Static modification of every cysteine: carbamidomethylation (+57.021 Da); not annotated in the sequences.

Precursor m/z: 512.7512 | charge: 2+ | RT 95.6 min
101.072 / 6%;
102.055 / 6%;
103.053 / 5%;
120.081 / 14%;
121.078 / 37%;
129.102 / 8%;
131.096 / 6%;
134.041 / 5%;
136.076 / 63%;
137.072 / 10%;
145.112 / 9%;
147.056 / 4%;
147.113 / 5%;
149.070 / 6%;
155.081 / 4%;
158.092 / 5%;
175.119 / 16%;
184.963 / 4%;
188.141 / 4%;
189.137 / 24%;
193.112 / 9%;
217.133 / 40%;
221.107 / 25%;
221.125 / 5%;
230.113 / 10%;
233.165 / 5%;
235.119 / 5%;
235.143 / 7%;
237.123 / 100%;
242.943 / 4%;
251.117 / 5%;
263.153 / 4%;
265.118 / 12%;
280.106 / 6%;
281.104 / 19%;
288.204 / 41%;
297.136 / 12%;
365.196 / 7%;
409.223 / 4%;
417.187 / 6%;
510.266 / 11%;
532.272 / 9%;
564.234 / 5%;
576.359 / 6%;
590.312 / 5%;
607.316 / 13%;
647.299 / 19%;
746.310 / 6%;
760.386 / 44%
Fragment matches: 175.119 = y1+ +R, 288.204 = y2+ +L, 532.272 = y4+ +ED, 647.299 = y5+ +D, 760.386 = y6+ +L, 265.118 = b2+ +TY, 158.092 = y1-NH3+, 237.123 = a2+, 102.055 = imm E, 136.076 = imm Y
Plausible peptides: {"TYLDEDLR": 0.99}
Calculated monoisotopic mass: 1023.4873 Da
Error: +0.5 ppm
Explained intensity: 46%
Bond coverage: 5 of 7
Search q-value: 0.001
Specificity: one end was not made by the enzyme
Order taken from the database: T1-Y2, E5-D6

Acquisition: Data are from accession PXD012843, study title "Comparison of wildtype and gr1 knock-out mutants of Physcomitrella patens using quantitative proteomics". Sample organism: Physcomitrium patens. Conditions of this sample: material: protonema; treatment: low light; mixed genotypes: wild type background (plastid roGFP2 sensor line) and gr1 knockout. For digestion, trypsin was used. The spectra come from Q Exactive, and fragmentation was by HCD.